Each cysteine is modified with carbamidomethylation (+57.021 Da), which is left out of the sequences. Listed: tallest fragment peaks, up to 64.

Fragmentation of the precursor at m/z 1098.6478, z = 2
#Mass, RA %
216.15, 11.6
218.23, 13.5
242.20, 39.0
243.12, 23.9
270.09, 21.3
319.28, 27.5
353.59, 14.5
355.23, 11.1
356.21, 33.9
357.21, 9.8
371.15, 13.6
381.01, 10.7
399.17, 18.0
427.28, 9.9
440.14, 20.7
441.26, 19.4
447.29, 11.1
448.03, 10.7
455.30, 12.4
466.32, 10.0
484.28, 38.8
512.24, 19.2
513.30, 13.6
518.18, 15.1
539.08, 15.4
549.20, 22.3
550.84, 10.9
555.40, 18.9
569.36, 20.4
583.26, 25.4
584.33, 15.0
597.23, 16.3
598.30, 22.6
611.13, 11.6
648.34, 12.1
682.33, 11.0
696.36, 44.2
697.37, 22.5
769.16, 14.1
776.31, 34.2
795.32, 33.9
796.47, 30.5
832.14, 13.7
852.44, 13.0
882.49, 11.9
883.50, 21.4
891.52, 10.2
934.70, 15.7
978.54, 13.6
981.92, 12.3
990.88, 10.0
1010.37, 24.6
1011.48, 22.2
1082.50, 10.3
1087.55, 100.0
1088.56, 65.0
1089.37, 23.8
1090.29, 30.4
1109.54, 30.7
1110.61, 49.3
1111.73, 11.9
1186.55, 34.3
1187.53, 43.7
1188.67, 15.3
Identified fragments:
y2	218.23
b2	242.20
y3	319.28
b3	355.23
y4	448.03
b4-H2O	466.32
b4	484.28
y5	549.20
a5	569.36
b5	597.23
y6	648.34
b6	696.36
b6 isotope	697.37
y7	776.31
b7	795.32
b8	882.49
y8	891.52
b9	1010.37
y10	1087.55
y10 isotope	1088.56
b10	1109.54
y11	1186.55
Plausible peptides:
  LKIEIVVSKVPVDQVTETAK: near certain, 99%
Mods: none; Molecular formula: C99H174N24O31; Precursor error: +1.5 ppm; Share of listed intensity explained: 45%; Residues the ladder does not order: L1-K2, P11-V12, A19-K20

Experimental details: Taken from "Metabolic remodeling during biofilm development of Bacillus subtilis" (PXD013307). This sample is of Bacillus subtilis subsp. subtilis NCIB 3610 = ATCC 6051 = DSM 10 origin. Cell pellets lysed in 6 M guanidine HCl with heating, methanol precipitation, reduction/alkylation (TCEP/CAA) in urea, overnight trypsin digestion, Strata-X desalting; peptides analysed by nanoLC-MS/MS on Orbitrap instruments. The sample: strain: NCIB 3610; material: pellicle biofilm cells; time: 32 h. The proteins were cleaved with trypsin. Fragmentation type: HCD. Fragment masses are of low resolution, good to about 0.5 m/z.